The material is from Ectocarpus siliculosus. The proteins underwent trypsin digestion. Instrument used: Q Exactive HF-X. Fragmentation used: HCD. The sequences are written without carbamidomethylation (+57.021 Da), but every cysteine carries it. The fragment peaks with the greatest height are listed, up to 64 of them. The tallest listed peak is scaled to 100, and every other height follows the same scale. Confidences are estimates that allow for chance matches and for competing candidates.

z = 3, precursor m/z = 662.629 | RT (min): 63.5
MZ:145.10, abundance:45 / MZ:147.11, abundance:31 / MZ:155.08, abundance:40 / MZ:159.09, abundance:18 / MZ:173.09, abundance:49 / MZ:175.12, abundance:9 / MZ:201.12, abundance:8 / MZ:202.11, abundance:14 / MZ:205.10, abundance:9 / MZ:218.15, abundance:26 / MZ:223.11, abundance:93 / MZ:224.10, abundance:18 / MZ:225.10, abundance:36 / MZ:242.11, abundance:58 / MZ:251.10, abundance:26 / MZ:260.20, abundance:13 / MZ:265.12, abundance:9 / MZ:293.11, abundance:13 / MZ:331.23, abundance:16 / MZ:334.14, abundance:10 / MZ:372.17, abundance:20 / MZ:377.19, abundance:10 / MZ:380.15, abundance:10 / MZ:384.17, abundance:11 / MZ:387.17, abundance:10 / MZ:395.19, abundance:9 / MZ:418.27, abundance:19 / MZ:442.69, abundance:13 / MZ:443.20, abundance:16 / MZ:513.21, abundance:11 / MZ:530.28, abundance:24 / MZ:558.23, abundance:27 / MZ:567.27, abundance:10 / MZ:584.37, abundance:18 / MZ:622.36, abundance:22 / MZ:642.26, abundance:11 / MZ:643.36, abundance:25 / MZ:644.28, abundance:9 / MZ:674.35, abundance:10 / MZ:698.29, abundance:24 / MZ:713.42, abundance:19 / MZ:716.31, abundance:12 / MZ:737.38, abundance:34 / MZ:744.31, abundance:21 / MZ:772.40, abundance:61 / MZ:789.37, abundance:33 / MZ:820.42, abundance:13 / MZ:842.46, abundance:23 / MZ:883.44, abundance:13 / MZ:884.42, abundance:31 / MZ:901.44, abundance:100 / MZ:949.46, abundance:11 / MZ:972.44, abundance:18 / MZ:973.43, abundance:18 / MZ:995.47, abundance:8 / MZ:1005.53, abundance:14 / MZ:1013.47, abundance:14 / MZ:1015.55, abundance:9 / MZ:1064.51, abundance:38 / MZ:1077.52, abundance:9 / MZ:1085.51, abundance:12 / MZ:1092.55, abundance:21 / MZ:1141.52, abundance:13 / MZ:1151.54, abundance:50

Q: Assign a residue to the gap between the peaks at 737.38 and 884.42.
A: Between the peaks lies a gap of 147.04, matching methionine (M) with oxidation, for which the residue mass is 147.04.

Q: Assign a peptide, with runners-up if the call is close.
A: SHFADWTGAEM(+15.99)DGFSIAK
Match probability: 0.99

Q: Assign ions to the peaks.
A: 147.11 is y1, 159.09 is imm W, 201.12 is y2-NH3, 218.15 is y2, 225.10 is b2, 331.23 is y3, 334.14 is int. FAD, 372.17 is b3, 418.27 is y4, 442.69 is b8-H2O++, 443.20 is b4, 558.23 is b5, 622.36 is y6, 737.38 is y7, 744.31 is b6, 820.42 is y8-CH4SO, 884.42 is y8, 949.46 is y9-CH4SO, 973.43 is b9, 1013.47 is y9, 1077.52 is y11-CH4SO, 1141.52 is y11

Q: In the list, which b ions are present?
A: b2, b3, b4, b5, b6 and b9.